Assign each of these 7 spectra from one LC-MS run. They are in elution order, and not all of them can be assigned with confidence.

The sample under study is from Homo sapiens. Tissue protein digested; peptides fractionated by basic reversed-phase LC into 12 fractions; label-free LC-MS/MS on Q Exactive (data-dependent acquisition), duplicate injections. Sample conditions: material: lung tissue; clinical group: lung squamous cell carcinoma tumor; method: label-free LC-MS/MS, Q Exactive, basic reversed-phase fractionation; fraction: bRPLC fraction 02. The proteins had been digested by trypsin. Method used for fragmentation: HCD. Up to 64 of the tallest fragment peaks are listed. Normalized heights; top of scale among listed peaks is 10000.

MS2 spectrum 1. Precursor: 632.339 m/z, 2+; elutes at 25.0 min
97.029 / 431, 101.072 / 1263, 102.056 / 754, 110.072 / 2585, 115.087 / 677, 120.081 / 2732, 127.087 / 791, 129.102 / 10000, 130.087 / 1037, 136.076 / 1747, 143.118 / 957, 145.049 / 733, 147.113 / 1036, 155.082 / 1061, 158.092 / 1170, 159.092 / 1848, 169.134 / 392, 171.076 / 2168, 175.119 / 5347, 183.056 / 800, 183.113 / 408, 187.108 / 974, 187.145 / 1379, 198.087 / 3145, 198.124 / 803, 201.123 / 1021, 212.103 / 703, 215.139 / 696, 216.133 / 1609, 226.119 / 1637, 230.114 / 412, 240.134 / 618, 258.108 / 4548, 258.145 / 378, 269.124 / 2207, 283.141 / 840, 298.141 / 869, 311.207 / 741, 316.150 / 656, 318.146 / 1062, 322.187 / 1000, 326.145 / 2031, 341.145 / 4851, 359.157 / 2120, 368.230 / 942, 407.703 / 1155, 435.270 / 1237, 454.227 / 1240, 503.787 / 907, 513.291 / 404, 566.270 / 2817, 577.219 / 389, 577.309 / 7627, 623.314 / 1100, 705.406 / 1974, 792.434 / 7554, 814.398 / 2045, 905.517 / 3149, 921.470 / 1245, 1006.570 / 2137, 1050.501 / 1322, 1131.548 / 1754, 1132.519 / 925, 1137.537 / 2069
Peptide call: (+43.01)-DVTLSKPSFAR
Confidence: 99%
Protein: Zinc finger CCCH domain-containing protein 4 (ZC3H4, Q9UPT8)
Residues: 965-975
Measured neutral mass: 1262.663 Da
Peaks accounted for:
175.12	y1
577.31	y5
705.41	y6
792.43	y7
905.52	y8
1006.57	y9
503.79	y9^2
258.11	b2
359.16	b3
158.09	y1-NH3
341.15	b3-H2O
454.23	b4-H2O
230.11	a2
183.11	int(VT-H2O)
187.15	int(TL-CO)
198.12	int(SK-H2O)
201.12	int(VT)
215.14	int(TL)
216.13	int(SK)
120.08	Imm-F

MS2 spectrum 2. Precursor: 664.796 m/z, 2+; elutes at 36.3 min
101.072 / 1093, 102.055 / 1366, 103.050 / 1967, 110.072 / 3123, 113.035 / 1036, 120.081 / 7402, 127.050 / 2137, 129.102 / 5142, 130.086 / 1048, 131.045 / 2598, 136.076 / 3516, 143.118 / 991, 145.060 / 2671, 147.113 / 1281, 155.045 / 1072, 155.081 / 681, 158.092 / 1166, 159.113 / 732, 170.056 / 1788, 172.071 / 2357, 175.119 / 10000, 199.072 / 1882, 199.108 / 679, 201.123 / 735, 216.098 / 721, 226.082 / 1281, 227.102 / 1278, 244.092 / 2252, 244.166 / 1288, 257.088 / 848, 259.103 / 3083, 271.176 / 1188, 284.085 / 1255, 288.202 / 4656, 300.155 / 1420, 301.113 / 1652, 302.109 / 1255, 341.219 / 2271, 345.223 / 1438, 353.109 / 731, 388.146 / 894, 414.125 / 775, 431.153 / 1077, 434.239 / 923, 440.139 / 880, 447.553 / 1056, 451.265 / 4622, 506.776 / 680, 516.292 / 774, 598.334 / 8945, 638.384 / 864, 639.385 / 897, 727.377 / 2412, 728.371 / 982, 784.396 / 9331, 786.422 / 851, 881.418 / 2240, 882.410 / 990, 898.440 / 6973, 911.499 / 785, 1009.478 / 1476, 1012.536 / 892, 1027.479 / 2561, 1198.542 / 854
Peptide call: (+43.01)-SGNENGEFYLR
Confidence: 99%
Protein: EGF-containing fibulin-like extracellular matrix protein 1 (EFEMP1, Q12805)
Residues: 430-440
Measured neutral mass: 1327.577 Da
Peaks accounted for:
175.12	y1
288.20	y2
451.27	y3
598.33	y4
727.38	y5
784.40	y6
898.44	y7
1027.48	y8
1198.54	y10
131.05	b1
302.11	b3
431.15	b4
158.09	y1-NH3
271.18	y2-NH3
434.24	y3-NH3
881.42	y7-NH3
1009.48	y8-H2O
170.06	b2-H2O
414.13	b4-NH3
103.05	a1
172.07	int(GN)
216.10	int(NE-CO)
226.08	int(NE-H2O)
244.09	int(NE)
301.11	int(GNE)
102.06	Imm-E
120.08	Imm-F
136.08	Imm-Y

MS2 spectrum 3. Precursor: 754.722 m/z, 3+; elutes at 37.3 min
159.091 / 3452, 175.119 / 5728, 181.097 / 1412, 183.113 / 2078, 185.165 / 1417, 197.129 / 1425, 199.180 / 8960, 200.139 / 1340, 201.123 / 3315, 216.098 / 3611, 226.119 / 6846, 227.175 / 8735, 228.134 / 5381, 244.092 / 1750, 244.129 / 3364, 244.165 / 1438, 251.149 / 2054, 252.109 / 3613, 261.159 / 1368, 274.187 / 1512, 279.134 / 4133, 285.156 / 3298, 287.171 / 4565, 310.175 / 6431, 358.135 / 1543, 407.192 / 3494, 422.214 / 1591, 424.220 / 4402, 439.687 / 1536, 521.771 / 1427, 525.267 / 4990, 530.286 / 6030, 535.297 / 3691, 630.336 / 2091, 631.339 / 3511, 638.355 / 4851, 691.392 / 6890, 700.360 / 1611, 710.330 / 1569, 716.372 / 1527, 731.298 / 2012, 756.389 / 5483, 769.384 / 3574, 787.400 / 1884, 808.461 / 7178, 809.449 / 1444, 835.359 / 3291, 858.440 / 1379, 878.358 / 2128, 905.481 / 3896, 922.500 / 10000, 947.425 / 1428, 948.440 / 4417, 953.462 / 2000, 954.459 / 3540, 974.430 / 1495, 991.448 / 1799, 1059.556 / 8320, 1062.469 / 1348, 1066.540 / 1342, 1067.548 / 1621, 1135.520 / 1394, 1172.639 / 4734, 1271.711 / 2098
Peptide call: (+43.01)-SDKNNEFIVIHNGIITNYK
Confidence: 99%
Protein: Glutamine--fructose-6-phosphate aminotransferase [isomerizing] 1 (GFPT1, Q06210)
Residues: 112-130
Measured neutral mass: 2261.144 Da
Peaks accounted for:
310.18	y2
424.22	y3
525.27	y4
638.36	y5
808.46	y7
922.50	y8
1059.56	y9
530.29	y9^2
1172.64	y10
1271.71	y11
630.34	y16^3
1066.54	y18^2
731.30	b6
878.36	b7
439.69	b7^2
991.45	b8
407.19	y3-NH3
905.48	y8-NH3
521.77	y9-NH3^2
974.43	b8-NH3
285.16	int(NGI)
358.14	int(NNE)
422.21	int(IHNG)

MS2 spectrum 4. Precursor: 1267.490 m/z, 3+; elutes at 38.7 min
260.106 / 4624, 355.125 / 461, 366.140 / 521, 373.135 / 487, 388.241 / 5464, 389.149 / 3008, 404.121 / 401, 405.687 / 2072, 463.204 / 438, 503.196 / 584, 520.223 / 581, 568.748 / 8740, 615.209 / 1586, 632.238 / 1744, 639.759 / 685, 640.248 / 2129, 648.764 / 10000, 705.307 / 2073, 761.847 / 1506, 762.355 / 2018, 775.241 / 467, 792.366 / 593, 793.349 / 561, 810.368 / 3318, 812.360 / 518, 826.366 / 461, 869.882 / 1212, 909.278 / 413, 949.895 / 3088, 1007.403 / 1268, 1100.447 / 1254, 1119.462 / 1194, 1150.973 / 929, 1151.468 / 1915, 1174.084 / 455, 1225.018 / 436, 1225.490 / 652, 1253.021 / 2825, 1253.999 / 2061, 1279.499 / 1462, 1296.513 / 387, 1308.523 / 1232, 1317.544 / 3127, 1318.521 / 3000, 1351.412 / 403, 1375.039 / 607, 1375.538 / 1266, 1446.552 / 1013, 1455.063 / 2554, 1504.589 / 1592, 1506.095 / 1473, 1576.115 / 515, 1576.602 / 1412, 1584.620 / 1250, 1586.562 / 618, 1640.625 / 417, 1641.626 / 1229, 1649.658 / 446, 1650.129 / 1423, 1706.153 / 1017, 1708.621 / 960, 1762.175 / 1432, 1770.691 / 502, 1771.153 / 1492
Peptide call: C(+57.02)VENEC(+57.02)VC(+57.02)DEGFTGEDC(+57.02)SELIC(+57.02)PNDC(+57.02)FDRGR at M+1
Confidence: 90%
Protein: Tenascin (TNC, P24821)
Residues: 294-324
Measured neutral mass: 3799.448 Da (M+1 peak)
Peaks accounted for:
388.24	y3
810.37	y6
405.69	y6^2
463.20	y7^2
520.22	y8^2
568.75	y9^2
1296.51	y10
648.76	y10^2
705.31	y11^2
761.85	y12^2
826.37	y13^2
869.88	y14^2
949.90	y15^2
1007.40	y16^2
1100.45	y18^2
1150.97	y19^2
1253.02	y21^2
1317.54	y22^2
1375.04	y23^2
1455.06	y24^2
1504.59	y25^2
1584.62	y26^2
1706.15	y28^2
1770.69	y29^2
260.11	b2
389.15	b3
503.20	b4
632.24	b5
792.37	y6-H2O
793.35	y6-NH3
1119.46	y9-NH3
1279.50	y10-NH3
639.76	y10-H2O^2
640.25	y10-NH3^2
1308.52	y22-H2O^2
1446.55	y24-NH3^2
1576.12	y26-NH3^2
1640.63	y27-NH3^2
1762.18	y29-NH3^2
615.21	b5-NH3
775.24	b6-NH3
355.13	int(ENE-H2O)
373.14	int(ENE)
404.12	int(NEC(+57.02))
762.36	y12^2 M+1
1151.47	y19^2 M+1
1375.54	y23^2 M+1

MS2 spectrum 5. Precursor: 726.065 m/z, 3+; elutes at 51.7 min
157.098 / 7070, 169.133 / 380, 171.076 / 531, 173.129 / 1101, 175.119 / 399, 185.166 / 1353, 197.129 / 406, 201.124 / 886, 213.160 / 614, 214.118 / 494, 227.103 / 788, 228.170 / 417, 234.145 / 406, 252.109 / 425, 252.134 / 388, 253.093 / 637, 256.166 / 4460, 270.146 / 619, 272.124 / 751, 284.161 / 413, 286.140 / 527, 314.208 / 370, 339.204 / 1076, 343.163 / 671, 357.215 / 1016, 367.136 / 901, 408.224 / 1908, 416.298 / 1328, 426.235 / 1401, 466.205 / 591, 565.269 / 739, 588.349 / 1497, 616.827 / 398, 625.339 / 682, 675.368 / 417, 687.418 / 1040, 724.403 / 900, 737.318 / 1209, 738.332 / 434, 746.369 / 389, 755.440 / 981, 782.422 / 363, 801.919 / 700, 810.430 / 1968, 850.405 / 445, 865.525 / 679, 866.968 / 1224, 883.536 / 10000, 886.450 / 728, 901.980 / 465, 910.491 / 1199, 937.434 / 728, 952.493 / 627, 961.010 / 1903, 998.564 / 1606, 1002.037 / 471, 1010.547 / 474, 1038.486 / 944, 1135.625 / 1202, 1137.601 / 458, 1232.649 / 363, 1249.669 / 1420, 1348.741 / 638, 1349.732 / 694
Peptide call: (+43.01)-LVTSIGDVVNHDPVVGDRLK
Confidence: 99%
Protein: Glycogen phosphorylase, brain form (PYGB, P11216)
Residues: 623-642
Measured neutral mass: 2175.173 Da
Peaks accounted for:
416.30	y3
588.35	y5
687.42	y6
883.54	y8
998.56	y9
1135.63	y10
1249.67	y11
625.34	y11^2
1348.74	y12
724.40	y13^2
810.43	y15^2
866.97	y16^2
910.49	y17^2
961.01	y18^2
1010.55	y19^2
157.10	b1
256.17	b2
357.22	b3
865.53	y8-H2O
1232.65	y11-NH3
616.83	y11-NH3^2
801.92	y15-NH3^2
901.98	y17-NH3^2
952.49	y18-NH3^2
1002.04	y19-NH3^2
339.20	b3-H2O
426.24	b4-H2O
228.17	a2
169.13	int(PV-CO)
173.13	int(VT-CO)
197.13	int(PV)
201.12	int(VT)
214.12	int(VN)
252.11	int(NH)
253.09	int(HD)
272.12	int(GDV)
286.14	int(IGD)
367.14	int(NHD)
466.21	int(VNHD)

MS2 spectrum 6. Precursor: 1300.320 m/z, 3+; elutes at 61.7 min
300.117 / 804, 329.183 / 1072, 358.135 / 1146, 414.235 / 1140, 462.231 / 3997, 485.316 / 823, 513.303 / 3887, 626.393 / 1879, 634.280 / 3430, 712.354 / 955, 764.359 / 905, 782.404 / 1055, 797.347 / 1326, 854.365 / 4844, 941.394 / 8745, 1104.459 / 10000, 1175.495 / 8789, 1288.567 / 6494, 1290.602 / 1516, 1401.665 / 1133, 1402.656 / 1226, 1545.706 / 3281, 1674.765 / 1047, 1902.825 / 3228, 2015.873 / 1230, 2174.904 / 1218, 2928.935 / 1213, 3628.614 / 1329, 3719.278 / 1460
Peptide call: ALTQVLSQANTGGVQSTLLLNNEGSLLAYSGYGDTDAR at M+1
Confidence: 65%
Competing matches: ALTQVLSQAN(+0.98)TGGVQSTLLLNNEGSLLAYSGYGDTDAR, probability 10%; ALTQVLSQANTGGVQ(+0.98)STLLLNNEGSLLAYSGYGDTDAR, probability 5%; ALTQVLSQ(+0.98)ANTGGVQSTLLLNNEGSLLAYSGYGDTDAR, probability 5%
Protein: Ragulator complex protein LAMTOR2 (LAMTOR2, Q9Y2Q5)
Residues: 6-43
Measured neutral mass: 3897.938 Da (M+1 peak)
Peaks accounted for (top candidate):
462.23	y4
634.28	y6
797.35	y7
854.37	y8
941.39	y9
1104.46	y10
1175.50	y11
1401.67	y13
1545.71	y15
1674.77	y16
414.24	b4
513.30	b5
626.39	b6
764.36	y15-H2O^2
329.18	int(TQV)
358.14	int(NNE)

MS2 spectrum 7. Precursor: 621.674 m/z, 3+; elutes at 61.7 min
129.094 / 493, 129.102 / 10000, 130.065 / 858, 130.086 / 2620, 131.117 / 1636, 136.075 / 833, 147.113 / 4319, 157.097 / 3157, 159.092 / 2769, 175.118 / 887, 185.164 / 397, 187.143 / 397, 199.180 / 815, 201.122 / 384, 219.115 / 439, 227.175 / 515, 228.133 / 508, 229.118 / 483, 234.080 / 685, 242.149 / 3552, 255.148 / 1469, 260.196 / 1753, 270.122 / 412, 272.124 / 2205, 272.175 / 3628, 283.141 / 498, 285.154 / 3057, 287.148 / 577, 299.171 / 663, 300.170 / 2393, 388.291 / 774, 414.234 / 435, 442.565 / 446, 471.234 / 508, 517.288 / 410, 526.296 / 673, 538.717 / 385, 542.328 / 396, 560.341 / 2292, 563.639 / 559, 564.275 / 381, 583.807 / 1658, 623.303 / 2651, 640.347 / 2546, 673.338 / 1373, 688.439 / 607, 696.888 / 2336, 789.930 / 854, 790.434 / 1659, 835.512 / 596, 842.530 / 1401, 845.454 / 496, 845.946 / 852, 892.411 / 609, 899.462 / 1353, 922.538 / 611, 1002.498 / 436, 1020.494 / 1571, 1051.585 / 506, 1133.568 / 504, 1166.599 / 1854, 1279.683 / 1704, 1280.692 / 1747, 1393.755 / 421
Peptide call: (+43.01)-LQWLLDESFKGDKIK
Confidence: 99%
Protein: Endoplasmic reticulum aminopeptidase 1 (ERAP1, Q9NZ08)
Residues: 814-828
Measured neutral mass: 1862.000 Da
Peaks accounted for:
147.11	y1
260.20	y2
388.29	y3
560.34	y5
688.44	y6
835.51	y7
922.54	y8
1051.59	y9
526.30	y9^2
1166.60	y10
583.81	y10^2
1279.68	y11
640.35	y11^2
696.89	y12^2
789.93	y13^2
157.10	b1
285.15	b2
471.23	b3
130.09	y1-NH3
542.33	y5-H2O
517.29	y9-H2O^2
845.45	y14-NH3^2
129.10	a1
199.18	int(LL-CO)
201.12	int(LD-CO)
227.18	int(LL)
229.12	int(LD)
272.18	int(WL-CO)
300.17	int(WL)
414.23	int(GDKI)
159.09	Imm-W
1280.69	y11 M+1